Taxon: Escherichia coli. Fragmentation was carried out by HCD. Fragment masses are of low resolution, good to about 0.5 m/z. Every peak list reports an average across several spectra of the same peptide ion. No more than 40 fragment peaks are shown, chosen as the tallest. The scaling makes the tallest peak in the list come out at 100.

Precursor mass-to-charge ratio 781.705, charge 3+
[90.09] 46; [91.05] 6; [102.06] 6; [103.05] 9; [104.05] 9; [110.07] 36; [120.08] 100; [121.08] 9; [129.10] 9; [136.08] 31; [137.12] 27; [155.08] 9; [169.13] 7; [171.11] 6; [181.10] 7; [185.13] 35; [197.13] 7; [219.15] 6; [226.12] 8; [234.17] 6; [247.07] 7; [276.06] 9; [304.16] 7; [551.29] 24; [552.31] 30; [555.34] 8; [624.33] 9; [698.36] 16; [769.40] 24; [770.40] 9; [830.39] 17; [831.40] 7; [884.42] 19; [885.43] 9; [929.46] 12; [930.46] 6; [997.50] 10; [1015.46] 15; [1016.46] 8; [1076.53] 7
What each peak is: 120.08: immonium F | 136.08: immonium Y
Interpretation: KYAALC[+57.0215]DVFVM[+57.0215]DAFGTAH[+57.0215]R[+57.0215] - 0.25 or K[+57.0215]YAALC[+57.0215]DVFVM[+57.0215]DAFGTAHR[+57.0215] - 0.10